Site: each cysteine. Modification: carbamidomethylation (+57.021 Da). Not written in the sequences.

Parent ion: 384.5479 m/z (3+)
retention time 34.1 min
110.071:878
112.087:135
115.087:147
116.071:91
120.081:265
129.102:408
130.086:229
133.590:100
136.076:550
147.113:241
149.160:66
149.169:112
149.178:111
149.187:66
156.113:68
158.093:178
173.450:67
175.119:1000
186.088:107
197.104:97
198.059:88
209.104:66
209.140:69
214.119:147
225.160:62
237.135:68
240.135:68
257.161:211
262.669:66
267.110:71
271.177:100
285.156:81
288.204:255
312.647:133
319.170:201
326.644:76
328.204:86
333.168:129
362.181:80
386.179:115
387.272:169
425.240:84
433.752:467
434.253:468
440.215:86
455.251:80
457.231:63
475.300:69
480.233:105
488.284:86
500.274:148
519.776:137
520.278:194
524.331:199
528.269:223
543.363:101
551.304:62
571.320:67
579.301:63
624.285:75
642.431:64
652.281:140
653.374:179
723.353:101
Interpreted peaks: 175.12 -> y1 +R, 288.20 -> y2 +L, 387.27 -> y3 +V, 524.33 -> y4 +H, 262.67 -> y4^2+, 653.37 -> y5 +E, 433.75 -> y7^2+ +GR, 519.78 -> y9^2+ +GD, 158.09 -> y1-17, 271.18 -> y2-17, 425.24 -> y7-17^2+, 386.18 -> internal GDGR, 480.23 -> internal GREH, 110.07 -> imm(H), 112.09 -> imm(R-17), 434.25 -> y7^2+ M+1
Proposed peptide: IGDGREHVLR
Reliability: confident
Not ruled out: none found
Share of listed intensity explained: 43%
From protein: Dihydroorotate dehydrogenase B (NAD(+)), electron transfer subunit (pyrK, P58884)
Stretches of unproven order: G2-D3, G4-R5

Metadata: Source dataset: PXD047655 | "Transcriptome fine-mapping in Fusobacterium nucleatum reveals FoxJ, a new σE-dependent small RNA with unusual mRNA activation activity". The sample was prepared from Fusobacterium nucleatum subsp. nucleatum ATCC 23726. Sample conditions: strain: ATCC 23726; material: cells; genome: NZ_CP028109.1. The peptides result from digestion with trypsin. MS instrument: Orbitrap Fusion | fragmentation: HCD.